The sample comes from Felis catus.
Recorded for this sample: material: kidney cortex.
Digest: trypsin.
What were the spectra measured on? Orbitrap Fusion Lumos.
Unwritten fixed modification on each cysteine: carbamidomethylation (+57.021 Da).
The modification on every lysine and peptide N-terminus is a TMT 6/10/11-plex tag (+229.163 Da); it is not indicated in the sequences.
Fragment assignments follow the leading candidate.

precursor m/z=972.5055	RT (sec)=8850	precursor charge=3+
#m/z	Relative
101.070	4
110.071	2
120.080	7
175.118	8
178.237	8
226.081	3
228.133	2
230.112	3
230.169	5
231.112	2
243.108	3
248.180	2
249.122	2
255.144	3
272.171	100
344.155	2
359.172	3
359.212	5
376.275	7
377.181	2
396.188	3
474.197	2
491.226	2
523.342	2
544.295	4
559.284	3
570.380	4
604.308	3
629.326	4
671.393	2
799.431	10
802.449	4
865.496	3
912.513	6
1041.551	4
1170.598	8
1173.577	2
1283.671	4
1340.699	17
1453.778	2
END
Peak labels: 376.275 = y1 | 523.342 = y2 | 865.496 = y5 | 359.212 = b1 | 671.393 = b4 | 1173.577 = b8 | 1170.598 = y8-H2O | 101.070 = imm(Q) | 110.071 = imm(H) | 120.080 = imm(F) | 230.169 = intact tag
Putative peptide: ELAQQMQDIQAEIDAHNDIFK
Est. probability: 90%
PTMs: only the fixed ones | Molecular formula: C121[13C]8H205N31[15N]2O41S | Calculated mass: 2914.4901 Da | Precursor error: +1.6 ppm | Explained intensity: 18% | Backbone bonds with an ion: 6 of 20 | From protein: Utrophin (UTRN, A0ABI7X2K6) | Taxon: Felis catus | Order not shown by the fragments: L2-Q4, Q5-D8, I9-H16, N17-I19